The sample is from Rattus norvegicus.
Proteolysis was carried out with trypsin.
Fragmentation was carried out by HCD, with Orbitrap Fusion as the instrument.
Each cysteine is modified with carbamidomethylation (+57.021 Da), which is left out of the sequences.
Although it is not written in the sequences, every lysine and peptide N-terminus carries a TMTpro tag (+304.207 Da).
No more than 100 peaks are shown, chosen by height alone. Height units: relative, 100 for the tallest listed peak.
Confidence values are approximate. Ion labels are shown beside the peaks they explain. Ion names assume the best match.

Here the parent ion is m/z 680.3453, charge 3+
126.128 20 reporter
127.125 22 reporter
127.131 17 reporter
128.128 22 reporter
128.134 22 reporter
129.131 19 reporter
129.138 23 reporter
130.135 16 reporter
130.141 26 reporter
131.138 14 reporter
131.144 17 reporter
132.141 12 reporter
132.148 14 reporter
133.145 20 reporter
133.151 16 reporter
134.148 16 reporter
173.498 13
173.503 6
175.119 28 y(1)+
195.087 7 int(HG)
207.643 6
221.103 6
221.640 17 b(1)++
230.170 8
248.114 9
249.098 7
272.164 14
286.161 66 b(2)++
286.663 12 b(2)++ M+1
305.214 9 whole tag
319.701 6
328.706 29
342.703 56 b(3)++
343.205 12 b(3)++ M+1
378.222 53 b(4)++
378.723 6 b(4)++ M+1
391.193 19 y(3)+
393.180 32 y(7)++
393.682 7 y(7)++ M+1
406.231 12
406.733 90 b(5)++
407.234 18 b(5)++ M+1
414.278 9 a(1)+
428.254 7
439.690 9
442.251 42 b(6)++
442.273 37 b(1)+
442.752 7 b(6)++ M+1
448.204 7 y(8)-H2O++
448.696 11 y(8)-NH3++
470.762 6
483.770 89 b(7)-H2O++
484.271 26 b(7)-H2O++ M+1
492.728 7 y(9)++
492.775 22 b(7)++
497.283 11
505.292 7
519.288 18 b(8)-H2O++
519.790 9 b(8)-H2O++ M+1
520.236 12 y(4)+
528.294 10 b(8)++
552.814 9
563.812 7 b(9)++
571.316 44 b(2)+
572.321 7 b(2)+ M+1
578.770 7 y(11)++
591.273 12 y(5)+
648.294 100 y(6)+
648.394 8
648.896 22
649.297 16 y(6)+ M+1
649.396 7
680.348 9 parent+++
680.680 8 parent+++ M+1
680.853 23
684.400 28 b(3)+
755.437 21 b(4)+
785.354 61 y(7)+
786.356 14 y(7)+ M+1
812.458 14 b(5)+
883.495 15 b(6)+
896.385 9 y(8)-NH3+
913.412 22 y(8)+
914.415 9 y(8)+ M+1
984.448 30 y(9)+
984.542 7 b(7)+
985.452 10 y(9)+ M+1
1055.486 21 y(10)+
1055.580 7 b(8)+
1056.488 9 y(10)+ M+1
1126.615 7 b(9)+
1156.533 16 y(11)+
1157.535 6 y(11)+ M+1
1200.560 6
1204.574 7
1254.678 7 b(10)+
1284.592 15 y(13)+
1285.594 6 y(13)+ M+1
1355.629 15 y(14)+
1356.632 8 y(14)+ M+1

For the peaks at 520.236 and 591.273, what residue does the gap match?
That is a gap of 71.037, so it matches alanine (A) (residue mass 71.037).

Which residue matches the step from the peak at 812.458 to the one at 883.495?
Subtraction gives 71.037, which matches the residue mass of alanine (A) (71.037).

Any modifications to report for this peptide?
No, none.

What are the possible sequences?
#1 HELAGATAAQHGAESER 0.99

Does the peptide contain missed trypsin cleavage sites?
No, none.

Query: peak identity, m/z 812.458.
Identity of m/z 812.458: b(5)+ - the first 5 residues (HELAG), charge 1+.

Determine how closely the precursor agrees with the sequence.
Since the calculated m/z is 680.3457, the error works out to -0.6 ppm.

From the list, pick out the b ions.
b1, b2, b3, b4, b5, b6, b7, b8, b9 and b10.